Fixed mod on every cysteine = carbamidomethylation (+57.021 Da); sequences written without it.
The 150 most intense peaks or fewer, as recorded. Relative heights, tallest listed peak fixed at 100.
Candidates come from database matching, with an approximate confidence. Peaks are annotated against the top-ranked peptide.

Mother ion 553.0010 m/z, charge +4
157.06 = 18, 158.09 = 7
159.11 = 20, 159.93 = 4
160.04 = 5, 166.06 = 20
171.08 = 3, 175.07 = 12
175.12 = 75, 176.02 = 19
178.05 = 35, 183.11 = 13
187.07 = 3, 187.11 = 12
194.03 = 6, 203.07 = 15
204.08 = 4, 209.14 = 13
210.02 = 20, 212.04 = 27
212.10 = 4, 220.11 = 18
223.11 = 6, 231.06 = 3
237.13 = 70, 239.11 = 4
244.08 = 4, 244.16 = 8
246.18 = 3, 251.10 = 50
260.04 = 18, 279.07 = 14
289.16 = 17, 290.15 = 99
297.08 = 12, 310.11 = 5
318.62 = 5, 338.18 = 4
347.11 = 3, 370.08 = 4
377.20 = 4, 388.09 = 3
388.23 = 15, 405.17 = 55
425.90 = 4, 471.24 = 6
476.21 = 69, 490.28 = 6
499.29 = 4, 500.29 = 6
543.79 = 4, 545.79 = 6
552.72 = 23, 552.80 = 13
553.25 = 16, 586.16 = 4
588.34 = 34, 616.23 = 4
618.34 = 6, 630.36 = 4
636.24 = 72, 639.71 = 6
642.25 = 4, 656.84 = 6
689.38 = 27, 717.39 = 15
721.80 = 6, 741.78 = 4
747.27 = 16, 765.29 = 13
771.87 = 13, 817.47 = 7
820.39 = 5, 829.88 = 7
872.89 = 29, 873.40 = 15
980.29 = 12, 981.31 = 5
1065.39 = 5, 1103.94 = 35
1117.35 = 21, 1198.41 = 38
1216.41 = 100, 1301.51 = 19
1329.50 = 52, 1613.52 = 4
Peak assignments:
mz,ion
158.09,y1-NH3
159.11,a2
175.12,y1
187.11,b2
237.13,y4-NH3++
490.28,y4
618.34,y5
656.84,y11++
689.38,y6
771.87,y13++
817.47,y7
820.39,y14-H2O++
872.89,y15++
Peptide call: VSDYSDDDTQEHKAQAMLR (prob. 99%)
Formula: C90H141N27O36S
Theoretical neutral mass: 2207.9753 Da
Precursor error: -0.2 ppm
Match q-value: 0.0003
From protein: V-set and transmembrane domain-containing protein 2B (VSTM2B, A6NLU5)
Location: 129-147
Species: Homo sapiens

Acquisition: The sample under study is from Homo sapiens. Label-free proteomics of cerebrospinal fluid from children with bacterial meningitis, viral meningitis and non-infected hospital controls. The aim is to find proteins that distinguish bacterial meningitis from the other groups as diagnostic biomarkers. Sample details: material: cerebrospinal fluid. Proteins were digested with trypsin. Which instrument? Q Exactive. Note that fragments of known charge are reported as if singly charged.